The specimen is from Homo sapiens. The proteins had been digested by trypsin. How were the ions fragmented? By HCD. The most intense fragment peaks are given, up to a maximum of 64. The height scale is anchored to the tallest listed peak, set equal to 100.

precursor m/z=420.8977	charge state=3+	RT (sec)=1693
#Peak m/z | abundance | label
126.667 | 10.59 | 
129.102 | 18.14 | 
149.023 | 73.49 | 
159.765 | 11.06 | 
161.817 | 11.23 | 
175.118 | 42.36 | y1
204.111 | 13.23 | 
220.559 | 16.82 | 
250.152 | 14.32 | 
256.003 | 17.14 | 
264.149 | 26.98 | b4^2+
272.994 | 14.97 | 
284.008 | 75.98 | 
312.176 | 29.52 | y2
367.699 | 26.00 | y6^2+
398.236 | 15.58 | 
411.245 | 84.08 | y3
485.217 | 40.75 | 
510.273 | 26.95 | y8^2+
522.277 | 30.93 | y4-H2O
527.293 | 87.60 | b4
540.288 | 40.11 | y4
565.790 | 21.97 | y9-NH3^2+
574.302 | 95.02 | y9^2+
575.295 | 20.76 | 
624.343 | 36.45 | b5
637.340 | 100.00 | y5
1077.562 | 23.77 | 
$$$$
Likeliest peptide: IQREPPEVHR [firm, 99%]
Elemental formula: C54H89N19O16
Monoisotopic mass: 1259.6735 Da
Precursor error: -1.7 ppm
Bonds covered: 8 of 9
Species: Homo sapiens
Precursor neutral mass: 1259.671 Da
Residues whose order the peaks leave open: R3-E4